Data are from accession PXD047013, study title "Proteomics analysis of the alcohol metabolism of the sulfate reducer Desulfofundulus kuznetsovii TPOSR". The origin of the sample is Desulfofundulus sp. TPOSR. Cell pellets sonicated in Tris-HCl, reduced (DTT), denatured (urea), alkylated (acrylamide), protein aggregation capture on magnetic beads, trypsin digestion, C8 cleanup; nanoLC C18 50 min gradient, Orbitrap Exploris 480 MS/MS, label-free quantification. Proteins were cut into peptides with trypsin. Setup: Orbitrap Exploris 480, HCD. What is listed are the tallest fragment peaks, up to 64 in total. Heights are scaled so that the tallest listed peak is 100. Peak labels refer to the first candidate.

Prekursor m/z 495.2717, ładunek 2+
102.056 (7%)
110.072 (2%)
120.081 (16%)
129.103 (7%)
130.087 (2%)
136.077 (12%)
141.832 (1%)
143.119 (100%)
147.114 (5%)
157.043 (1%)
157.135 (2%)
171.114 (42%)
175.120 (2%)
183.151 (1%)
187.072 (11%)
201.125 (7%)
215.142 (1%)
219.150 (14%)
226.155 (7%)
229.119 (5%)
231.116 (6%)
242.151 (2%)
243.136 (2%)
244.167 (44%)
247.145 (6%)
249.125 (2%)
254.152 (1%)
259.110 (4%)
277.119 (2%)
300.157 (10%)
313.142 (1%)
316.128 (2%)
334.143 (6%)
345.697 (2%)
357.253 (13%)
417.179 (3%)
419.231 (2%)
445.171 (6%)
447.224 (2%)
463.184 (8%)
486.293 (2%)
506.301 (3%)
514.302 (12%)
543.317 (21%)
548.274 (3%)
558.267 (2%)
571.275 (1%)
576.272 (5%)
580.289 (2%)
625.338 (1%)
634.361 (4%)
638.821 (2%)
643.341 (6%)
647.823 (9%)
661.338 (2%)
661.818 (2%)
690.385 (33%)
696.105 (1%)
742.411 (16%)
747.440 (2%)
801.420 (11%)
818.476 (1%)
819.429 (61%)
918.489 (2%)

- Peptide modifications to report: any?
  Modifications to report: none.

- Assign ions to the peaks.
  147.11 [y1 +K] | 244.17 [y2 +P] | 357.25 [y3 +L] | 486.29 [y4 +E] | 543.32 [y5 +G] | 690.39 [y6 +F] | 345.70 [y6(2+)] | 819.43 [y7 +E] | 171.11 [b2 +AV] | 300.16 [b3 +E] | 447.22 [b4 +F] | 129.10 [y1-H2O] | 130.09 [y1-NH3] | 226.16 [y2-H2O] | 801.42 [y7-H2O] | 143.12 [a2] | 419.23 [a4] | 187.07 [int(GE)] | 201.13 [int(VE-CO)] | 215.14 [int(EL-CO)] | 229.12 [int(VE)] | 243.14 [int(EL)] | 249.13 [int(EF-CO)] | 259.11 [int(EF-H2O)] | 277.12 [int(EF)] | 334.14 [int(EFG)] | 463.18 [int(EFGE)] | 102.06 [immonium E] | 120.08 [immonium F]

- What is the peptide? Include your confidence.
  AVEFGELPK
Certainty: very strong, 99%
Also possible: none close

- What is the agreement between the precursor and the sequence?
  Since the calculated m/z is 495.2687, the error works out to +6.0 ppm.

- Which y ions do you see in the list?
  y1, y2, y3, y4, y5, y6 and y7.

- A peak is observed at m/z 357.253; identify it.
  m/z: 357.253 | Ion: y3 | Description: the last 3 residues (LPK), charge 1+

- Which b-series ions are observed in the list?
  b2, b3 and b4.